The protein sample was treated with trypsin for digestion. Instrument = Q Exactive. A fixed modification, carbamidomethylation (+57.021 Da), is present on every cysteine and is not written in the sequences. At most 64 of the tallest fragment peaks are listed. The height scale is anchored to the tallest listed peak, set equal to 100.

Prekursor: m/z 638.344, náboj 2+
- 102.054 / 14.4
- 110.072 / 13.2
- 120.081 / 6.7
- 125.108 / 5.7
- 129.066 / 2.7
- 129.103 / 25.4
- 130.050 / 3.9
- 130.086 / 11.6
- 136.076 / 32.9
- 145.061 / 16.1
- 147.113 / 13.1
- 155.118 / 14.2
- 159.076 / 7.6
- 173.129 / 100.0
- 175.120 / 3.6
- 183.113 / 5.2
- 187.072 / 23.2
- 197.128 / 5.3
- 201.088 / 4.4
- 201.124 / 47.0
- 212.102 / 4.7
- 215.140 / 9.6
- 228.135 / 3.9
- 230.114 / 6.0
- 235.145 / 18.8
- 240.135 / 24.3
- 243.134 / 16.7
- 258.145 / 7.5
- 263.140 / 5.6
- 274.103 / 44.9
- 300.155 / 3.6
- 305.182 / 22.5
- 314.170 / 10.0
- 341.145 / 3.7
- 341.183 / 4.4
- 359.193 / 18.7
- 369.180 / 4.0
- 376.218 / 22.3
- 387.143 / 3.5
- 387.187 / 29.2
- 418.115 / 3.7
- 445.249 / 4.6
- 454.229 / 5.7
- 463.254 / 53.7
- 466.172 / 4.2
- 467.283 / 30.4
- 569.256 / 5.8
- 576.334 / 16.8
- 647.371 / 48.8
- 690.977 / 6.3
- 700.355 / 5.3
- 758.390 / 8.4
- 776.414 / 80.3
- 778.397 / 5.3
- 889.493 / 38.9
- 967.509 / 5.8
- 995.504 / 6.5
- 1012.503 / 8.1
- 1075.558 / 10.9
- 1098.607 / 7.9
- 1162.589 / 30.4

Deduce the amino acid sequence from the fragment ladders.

Given a precursor m/z of 638.344 and a charge of 2+, the neutral mass equals 1274.673 Da.

The y ladder begins at 19.018 (water plus a proton) and is read from the C-terminus:
y1 147.113: +128.095 = K
y3 305.182: +158.069 = a gap (could be A + S, or G + T, in either order)
y4 376.218: +71.036 = A
y5 463.254: +87.036 = S
y6 576.334: +113.080 = L/I
y7 647.371: +71.037 = A
y8 776.414: +129.043 = E
y9 889.493: +113.079 = L/I
y? 1075.558: +186.065 = a gap (could be W, or A + D, or E + G, in either order)
y? 1162.589: +87.031 = S
Remaining mass between the last y ion and MH+: 113.09 = L/I

In the b series, reading runs from the N-terminus and begins at a proton (1.007):
b2 201.124: +200.117 = a gap (could be L/I + S, or T + V, in either order)
b3 258.145: +57.021 = G
b4 387.187: +129.042 = E
b? 700.355: +313.168 = a gap of unknown composition

Partial sequence: LSGELEALSA[158.069 Da]K. L = Leu or Ile.

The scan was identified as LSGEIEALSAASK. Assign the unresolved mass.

The gap of 158.069 is AS, calculated 158.069.
Its calculated mass is 1274.672 Da, and the precursor gives 1274.673.

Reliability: 0.99
Annotated peaks:
| m/z | ion |
|---|---|
| 147.11 | y1 +K |
| 305.18 | y3 +AS |
| 376.22 | y4 +A |
| 463.25 | y5 +S |
| 576.33 | y6 +L |
| 647.37 | y7 +A |
| 776.41 | y8 +E |
| 889.49 | y9 +I |
| 445.25 | y9++ |
| 1075.56 | y11 +GE |
| 1162.59 | y12 +S |
| 201.12 | b2 +LS |
| 258.15 | b3 +G |
| 387.19 | b4 +E |
| 700.36 | b7 +IEA |
| 129.10 | y1-H2O |
| 130.09 | y1-NH3 |
| 359.19 | y4-NH3 |
| 758.39 | y8-H2O |
| 183.11 | b2-H2O |
| 240.14 | b3-H2O |
| 369.18 | b4-H2O |
| 173.13 | a2 |
| 145.06 | internal SG |
| 159.08 | internal SA |
| 187.07 | internal GE |
| 201.09 | internal EA |
| 212.10 | internal SAA-H2O |
| 215.14 | internal EI-CO |
| 230.11 | internal SAA |
| 243.13 | internal EI |
| 274.10 | internal SGE |
| 300.16 | internal GEI |
| 314.17 | internal IEA |
| 102.05 | imm. E |